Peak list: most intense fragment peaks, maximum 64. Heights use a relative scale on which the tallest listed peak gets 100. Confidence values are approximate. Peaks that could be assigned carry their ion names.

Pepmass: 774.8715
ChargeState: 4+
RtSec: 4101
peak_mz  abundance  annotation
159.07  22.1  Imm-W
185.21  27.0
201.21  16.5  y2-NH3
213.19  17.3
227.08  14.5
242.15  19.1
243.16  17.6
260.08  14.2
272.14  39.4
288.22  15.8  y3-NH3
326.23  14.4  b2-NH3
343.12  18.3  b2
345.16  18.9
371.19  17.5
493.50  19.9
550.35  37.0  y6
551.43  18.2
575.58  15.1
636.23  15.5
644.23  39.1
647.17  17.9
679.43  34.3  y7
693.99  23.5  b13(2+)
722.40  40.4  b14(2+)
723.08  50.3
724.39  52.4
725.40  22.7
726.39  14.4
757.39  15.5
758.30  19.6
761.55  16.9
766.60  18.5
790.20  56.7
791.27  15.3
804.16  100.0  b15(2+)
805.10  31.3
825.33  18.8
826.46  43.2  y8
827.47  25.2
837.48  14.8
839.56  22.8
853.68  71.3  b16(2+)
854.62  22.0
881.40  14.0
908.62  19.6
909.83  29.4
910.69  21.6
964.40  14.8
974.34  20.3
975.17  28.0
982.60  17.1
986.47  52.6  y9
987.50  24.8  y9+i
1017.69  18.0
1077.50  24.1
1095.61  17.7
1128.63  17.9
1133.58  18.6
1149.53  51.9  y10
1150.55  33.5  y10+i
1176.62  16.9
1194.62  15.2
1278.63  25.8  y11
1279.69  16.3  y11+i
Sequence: WRPPDHIGAAGLDGYVLEYC[Carbamidomethyl]FEGSTSAK (confidence 99%)
Theoretical neutral mass: 3095.4447 Da | Error: +3.9 ppm | Bonds covered: 11 of 27 | From protein: Myosin-binding protein C, slow-type (MYBPC1, Q00872) | Location: 738-765 | Observed mass: 3095.457 Da | Stretches of unproven order: W1-R2, P3-D13, G23-K28

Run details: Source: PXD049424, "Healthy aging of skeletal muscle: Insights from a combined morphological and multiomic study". The biological material was derived from Homo sapiens. Conditions of this sample: material: skeletal muscle biopsy; clinical group: healthy (no neuromuscular disorder); extract: whole tissue protein lysate, tryptic digest. The sample was digested using trypsin. Peptides were fragmented with HCD and the spectra were recorded on Orbitrap Fusion Lumos. The fragment scans are low resolution (about ±0.5 m/z).